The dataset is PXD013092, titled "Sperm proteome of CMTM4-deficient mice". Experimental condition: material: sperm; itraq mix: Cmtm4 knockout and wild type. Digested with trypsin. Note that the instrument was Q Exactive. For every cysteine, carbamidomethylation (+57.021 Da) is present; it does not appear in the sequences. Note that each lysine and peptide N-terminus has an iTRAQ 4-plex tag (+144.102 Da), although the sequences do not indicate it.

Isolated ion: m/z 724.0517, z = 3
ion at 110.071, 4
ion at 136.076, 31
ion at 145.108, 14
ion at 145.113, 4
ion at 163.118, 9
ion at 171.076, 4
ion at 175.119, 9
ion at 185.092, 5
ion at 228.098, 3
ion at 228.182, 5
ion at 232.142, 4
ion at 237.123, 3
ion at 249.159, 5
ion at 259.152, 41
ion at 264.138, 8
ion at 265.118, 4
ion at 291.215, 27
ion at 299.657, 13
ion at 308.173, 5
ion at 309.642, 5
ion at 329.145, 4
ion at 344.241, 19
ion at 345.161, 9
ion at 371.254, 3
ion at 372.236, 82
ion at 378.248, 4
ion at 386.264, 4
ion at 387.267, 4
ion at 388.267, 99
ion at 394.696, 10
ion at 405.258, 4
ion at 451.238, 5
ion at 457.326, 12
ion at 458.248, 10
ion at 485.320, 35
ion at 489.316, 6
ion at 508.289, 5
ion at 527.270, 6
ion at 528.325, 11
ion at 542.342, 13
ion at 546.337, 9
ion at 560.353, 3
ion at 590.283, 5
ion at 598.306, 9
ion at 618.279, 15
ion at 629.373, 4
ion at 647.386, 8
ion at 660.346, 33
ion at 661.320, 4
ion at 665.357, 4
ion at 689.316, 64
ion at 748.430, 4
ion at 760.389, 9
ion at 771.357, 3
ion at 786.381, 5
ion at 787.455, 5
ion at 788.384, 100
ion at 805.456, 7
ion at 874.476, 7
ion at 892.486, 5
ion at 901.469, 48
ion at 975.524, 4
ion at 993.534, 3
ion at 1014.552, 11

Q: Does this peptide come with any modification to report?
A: No, there is none to report.

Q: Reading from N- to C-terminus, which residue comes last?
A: Lysine [K].

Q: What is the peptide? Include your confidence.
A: ANQCAVILYTSGTTGTPK
Confidence: 0.98

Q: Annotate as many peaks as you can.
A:
  788.38 b6+
  388.27 y2+
  689.32 b5+
  901.47 b7+
  136.08 imm. Y
  291.22 y1+
  618.28 b4+
  145.11 intact tag
  528.33 y4-H2O+
  1014.55 b8+
  458.25 b3+
  546.34 y4+
  760.39 a6+
  647.39 y5+
  805.46 y7+
  874.48 y8-H2O+
  489.32 y3+
  892.49 y8+
  590.28 a4+
  975.52 y9-H2O+
  748.43 y6+
  661.32 a5+
  629.37 y5-H2O+
  265.12 int(YT)
  993.53 y9+
  237.12 int(YT-CO)
  771.36 b6-NH3+

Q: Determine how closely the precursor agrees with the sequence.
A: From the calculated m/z, 724.0521, an error of -0.5 ppm follows.

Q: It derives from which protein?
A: Long-chain-fatty-acid--CoA ligase ACSBG2 (Acsbg2, Q2XU92), residues 218 to 235.

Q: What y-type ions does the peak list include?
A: y1, y2, y3, y4, y5, y6, y7, y8 and y9.

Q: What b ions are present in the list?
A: b3, b4, b5, b6, b7 and b8.